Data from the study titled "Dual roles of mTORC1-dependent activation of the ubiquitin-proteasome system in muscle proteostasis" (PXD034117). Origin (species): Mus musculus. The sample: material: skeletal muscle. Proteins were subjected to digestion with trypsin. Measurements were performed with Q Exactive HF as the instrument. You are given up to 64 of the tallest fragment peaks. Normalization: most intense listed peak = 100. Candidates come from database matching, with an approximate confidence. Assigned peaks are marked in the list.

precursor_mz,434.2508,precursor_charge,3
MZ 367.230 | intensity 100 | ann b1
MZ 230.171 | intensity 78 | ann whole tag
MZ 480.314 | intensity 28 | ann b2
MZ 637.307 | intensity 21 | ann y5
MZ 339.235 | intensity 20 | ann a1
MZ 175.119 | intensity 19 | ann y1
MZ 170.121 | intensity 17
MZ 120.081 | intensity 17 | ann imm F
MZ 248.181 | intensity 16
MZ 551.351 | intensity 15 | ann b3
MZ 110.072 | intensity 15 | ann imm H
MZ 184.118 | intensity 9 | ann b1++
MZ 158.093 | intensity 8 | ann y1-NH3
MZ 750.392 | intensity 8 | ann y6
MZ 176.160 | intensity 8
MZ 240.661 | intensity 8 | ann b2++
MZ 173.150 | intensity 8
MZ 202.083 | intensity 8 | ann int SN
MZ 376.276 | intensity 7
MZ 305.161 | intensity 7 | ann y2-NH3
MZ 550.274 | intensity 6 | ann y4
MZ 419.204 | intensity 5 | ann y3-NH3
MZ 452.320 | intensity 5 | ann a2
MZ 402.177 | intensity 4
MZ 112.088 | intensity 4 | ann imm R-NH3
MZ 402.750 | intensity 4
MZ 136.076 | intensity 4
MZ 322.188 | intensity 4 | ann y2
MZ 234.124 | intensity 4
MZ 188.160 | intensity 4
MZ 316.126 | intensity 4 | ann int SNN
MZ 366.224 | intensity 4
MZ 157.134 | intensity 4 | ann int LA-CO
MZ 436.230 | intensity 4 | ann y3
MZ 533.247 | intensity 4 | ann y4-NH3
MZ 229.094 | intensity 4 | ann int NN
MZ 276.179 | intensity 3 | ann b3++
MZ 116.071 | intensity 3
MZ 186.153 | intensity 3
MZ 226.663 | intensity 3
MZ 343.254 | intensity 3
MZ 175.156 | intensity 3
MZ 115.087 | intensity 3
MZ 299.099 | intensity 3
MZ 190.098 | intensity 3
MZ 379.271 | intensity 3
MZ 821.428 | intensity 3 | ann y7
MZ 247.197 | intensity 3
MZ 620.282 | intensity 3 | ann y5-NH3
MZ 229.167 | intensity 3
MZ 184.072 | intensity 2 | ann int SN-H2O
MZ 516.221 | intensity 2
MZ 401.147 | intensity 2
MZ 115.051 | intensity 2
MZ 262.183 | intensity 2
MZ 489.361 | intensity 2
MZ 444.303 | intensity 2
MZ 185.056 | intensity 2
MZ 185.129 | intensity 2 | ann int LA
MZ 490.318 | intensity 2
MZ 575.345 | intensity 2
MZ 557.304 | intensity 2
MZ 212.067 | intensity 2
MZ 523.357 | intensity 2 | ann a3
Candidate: [TMT6plex]-HLALSNNFR, probability 0.99
Formula: C55[13C]4H94N17[15N]O15
Theoretical neutral mass: 1299.7251 Da
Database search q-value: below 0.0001
Species: Mus musculus